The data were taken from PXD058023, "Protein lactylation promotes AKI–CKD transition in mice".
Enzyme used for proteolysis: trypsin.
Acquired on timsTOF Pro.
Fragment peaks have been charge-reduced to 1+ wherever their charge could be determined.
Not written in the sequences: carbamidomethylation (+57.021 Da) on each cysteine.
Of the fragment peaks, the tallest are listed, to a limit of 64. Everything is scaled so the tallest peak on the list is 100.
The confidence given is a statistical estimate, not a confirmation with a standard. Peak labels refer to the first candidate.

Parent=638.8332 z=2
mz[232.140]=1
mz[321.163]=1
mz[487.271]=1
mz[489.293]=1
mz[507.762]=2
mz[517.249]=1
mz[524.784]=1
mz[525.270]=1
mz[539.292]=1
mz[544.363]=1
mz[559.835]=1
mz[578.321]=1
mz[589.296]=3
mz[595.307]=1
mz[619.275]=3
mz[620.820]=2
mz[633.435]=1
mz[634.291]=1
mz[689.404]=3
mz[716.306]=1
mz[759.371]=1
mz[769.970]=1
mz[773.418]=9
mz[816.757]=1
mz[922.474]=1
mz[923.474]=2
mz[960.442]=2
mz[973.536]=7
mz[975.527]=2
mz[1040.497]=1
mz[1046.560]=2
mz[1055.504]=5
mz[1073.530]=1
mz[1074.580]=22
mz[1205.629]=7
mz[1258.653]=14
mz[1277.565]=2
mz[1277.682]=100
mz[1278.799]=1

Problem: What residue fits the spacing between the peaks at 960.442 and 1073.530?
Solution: Gap: 113.088 | Match: leucine or isoleucine (L/I) | Residue mass: 113.084

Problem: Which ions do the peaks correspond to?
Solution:
y7 773.418
y8 +K(lac) 973.536
y8^2+ 487.271
y9 +T 1074.580
y10 +M 1205.629
b5 619.275
b8 +NNL 960.442
b9 +L 1073.530

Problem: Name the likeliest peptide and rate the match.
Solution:
1. AMTK(lac)DNNLLGK (high)

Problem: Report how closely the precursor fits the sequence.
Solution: The theoretical value, m/z 638.8319, yields a relative error of +2.0 ppm.

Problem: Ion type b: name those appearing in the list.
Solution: b5, b8 and b9.